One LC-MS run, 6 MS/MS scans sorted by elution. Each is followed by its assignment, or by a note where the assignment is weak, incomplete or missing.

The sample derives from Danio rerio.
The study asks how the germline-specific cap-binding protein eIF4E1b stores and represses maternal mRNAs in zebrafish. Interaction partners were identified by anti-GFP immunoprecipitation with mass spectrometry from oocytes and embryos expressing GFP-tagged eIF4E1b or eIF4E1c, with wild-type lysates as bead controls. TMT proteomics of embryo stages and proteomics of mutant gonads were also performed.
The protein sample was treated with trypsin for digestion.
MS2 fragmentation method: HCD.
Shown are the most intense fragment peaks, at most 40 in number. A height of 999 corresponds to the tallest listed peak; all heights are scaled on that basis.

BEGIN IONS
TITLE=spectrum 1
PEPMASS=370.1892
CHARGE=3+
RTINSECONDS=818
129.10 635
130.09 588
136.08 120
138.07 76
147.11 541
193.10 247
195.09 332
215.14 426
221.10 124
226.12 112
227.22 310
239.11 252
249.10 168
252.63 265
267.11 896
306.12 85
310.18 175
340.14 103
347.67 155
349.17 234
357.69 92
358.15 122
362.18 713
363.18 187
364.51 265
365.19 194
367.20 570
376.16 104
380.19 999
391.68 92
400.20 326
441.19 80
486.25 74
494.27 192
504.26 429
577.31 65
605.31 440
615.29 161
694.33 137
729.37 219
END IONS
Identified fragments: y1 +K = 147.11, y2 +Y = 310.18, y3 +G = 367.20, y4 +H = 504.26, y4^2 = 252.63, y6 +PQ = 729.37, y6^2 = 365.19, y8^2 +EL = 486.25, b2 +HE = 267.11, b3 +L = 380.19, b5 +PQ = 605.31, b7^2 +HG = 400.20, y1-H2O = 129.10, y1-NH3 = 130.09, y5-NH3 = 615.29, b2-H2O = 249.10, b3-H2O = 362.18, b7-NH3^2 = 391.68, a2 = 239.11, a5 = 577.31, precursor-NH3^3 = 364.51, int(HG) = 195.09, int(PQ) = 226.12, int(HGY) = 358.15, int(PQH) = 363.18, immonium Y = 136.08
Ranked matches:
1. HELPQHGYK | 0.99
Mods: none
Formula: C50H73N15O14
Cleavages seen: 7 of 8
Precursor neutral mass: 1107.546 Da
Peptide ends: one end was not made by the enzyme

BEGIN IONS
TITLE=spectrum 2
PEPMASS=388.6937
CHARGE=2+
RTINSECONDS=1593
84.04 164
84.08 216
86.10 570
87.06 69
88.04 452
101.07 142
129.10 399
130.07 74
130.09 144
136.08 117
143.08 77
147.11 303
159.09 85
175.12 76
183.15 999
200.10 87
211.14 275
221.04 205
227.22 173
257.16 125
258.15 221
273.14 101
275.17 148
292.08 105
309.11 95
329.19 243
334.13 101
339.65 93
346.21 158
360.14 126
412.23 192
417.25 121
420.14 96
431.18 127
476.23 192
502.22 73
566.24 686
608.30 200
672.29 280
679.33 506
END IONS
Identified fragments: y1 +K = 147.11, y2 +Q = 275.17, y3 +A = 346.21, y4 +A = 417.25, y5 +C[+45.9877] = 566.24, y6 +L = 679.33, b2 +PL = 211.14, b3 +C[+45.9877] = 360.14, b4 +A = 431.18, b5 +A = 502.22, y1-H2O = 129.10, y1-NH3 = 130.09, y2-H2O = 257.16, y2-NH3 = 258.15, a2 = 183.15, int(AA) = 143.08, int(AQ) = 200.10, int(C[+45.9877]A) = 221.04, int(C[+45.9877]AA) = 292.08, int(LC[+45.9877]A) = 334.13, int(C[+45.9877]AAQ) = 420.14, immonium Q-NH3 = 84.04, immonium K-NH3 = 84.08, immonium L/I = 86.10, immonium Q = 101.07
Ranked matches:
1. PLC[+45.9877]AAQK | 0.90
Taxon: Danio rerio
Precursor neutral mass: 775.373 Da

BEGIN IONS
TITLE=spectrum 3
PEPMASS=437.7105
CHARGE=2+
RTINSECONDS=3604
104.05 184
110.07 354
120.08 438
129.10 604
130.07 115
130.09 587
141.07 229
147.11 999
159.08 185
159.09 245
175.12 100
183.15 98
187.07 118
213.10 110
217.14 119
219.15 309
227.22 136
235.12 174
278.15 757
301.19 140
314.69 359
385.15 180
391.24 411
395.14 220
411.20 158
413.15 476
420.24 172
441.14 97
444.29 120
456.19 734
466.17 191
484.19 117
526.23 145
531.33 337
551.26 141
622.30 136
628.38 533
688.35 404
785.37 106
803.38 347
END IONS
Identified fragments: y1 +K = 147.11, y2 +M = 278.15, y3 +L = 391.24, y5 +E[Dehydrated]W = 688.35, y6 +D = 803.38, b2 +AD = 187.07, b4 +E[Dehydrated]W = 484.19, y1-H2O = 129.10, y1-NH3 = 130.09, y6-H2O = 785.37, b4-H2O = 466.17, a2 = 159.08, a4 = 456.19, int(DE[Dehydrated]W-H2O) = 395.14, int(E[Dehydrated]WL) = 411.20, int(DE[Dehydrated]W) = 413.15, int(DE[Dehydrated]WL) = 526.23, immonium M = 104.05, immonium W = 159.09
Ranked matches:
1. ADE[Dehydrated]WLMK | 0.85
Mods: dehydration on E3
Formula: C40H59N9O11S
Cleavages seen: 5 of 6
Precursor neutral mass: 873.406 Da

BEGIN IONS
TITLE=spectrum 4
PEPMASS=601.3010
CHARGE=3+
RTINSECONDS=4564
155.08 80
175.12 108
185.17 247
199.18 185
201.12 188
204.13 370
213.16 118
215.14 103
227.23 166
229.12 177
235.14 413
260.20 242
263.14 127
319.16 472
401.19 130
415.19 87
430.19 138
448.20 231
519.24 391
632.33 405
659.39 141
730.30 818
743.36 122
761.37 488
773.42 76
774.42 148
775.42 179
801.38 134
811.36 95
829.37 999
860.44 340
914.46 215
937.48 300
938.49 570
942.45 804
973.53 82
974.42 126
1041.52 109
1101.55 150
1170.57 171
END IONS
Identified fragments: y2 +GK = 204.13, y3 +N[Deamidated] = 319.16, y4 +E = 448.20, y5 +A = 519.24, y6 +L = 632.33, y7 +E = 761.37, y8 +V = 860.44, y9 +L = 973.53, b6 = 730.30, b7 +V = 829.37, b8 +L = 942.45, b9 +V = 1041.52, b10 +E = 1170.57, y4-H2O = 430.19, y7-H2O = 743.36, b7-H2O = 811.36, a7 = 801.38, a8 = 914.46, int(VL-CO) = 185.17, int(EV-CO) = 201.12, int(VL) = 213.16, int(EV) = 229.12
Ranked matches:
1. EERGEEVLVELAEN[Deamidated]GK | 0.99
Mods: deamidation on N14
Formula: C75H124N20O31
Cleavages seen: 9 of 15
Taxon: Danio rerio
Precursor neutral mass: 1800.881 Da

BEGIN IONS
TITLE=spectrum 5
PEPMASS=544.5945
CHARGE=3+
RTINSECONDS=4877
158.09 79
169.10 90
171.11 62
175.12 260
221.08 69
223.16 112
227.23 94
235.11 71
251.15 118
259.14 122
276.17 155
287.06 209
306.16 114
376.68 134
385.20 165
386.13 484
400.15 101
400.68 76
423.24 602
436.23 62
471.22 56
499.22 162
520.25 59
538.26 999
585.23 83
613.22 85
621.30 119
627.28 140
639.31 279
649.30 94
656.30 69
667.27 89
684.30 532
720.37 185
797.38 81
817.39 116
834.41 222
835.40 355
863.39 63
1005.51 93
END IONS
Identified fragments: y1 +R = 175.12, y2 +T = 276.17, y3 +F = 423.24, y4 +D = 538.26, y5 +T = 639.31, y7 +N[-17.0265]V = 835.40, y9 +GI = 1005.51, b3 +VC[+45.9877]H = 386.13, b4 +L = 499.22, b5 +Q = 627.28, b6 +G = 684.30, b7 +I = 797.38, y1-NH3 = 158.09, y2-NH3 = 259.14, y4-H2O = 520.25, y5-H2O = 621.30, y6-H2O = 720.37, y7-H2O = 817.39, b6-NH3 = 667.27, a2 = 221.08, a4 = 471.22, a6 = 656.30, int(GI) = 171.11, int(HL-CO) = 223.16, int(HL) = 251.15, int(C[+45.9877]H) = 287.06, int(C[+45.9877]HL) = 400.15, int(HLQG) = 436.23
Ranked matches:
1. VC[+45.9877]HLQGIN[-17.0265]VTDFTR | 0.40
Precursor neutral mass: 1630.762 Da

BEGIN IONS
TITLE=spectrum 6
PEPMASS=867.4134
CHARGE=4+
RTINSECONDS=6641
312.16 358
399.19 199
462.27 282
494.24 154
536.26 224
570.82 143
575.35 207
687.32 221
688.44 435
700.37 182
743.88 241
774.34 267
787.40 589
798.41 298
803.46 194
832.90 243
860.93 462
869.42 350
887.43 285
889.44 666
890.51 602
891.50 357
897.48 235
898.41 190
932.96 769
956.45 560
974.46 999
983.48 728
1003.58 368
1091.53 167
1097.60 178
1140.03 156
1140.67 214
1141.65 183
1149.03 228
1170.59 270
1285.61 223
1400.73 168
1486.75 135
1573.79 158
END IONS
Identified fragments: y4 = 462.27, y5 +L = 575.35, y6 +L = 688.44, y7 +D = 803.46, y9 +LS = 1003.58, y10^2 +H = 570.82, y13^2 +GSD = 700.37, y14 +S = 1486.75, y14^2 = 743.88, y15 +S = 1573.79, y15^2 = 787.40, y16^2 +F = 860.93, y17^2 +G = 889.44, y18^2 +S = 932.96, y19^2 +T = 983.48, y21^2 +SE = 1091.53, y22^2 +D = 1149.03, b6 = 687.32, b7 +S = 774.34, b8 +I = 887.43, b9 +S = 974.46, b10^2 +P = 536.26, b11 +V = 1170.59, b12 +D = 1285.61, y22-H2O^2 = 1140.03, b8-H2O = 869.42, b9-H2O = 956.45, int(PVD) = 312.16, int(SPVD) = 399.19
Ranked matches:
1. SFLDSHSISPVDSETSGFSSGSDHLSDLLSSLR | 0.99
Mods: none
Formula: C147H228N40O57
Cleavages seen: 20 of 32
Precursor neutral mass: 3465.624 Da
Peptide ends: one end was not made by the enzyme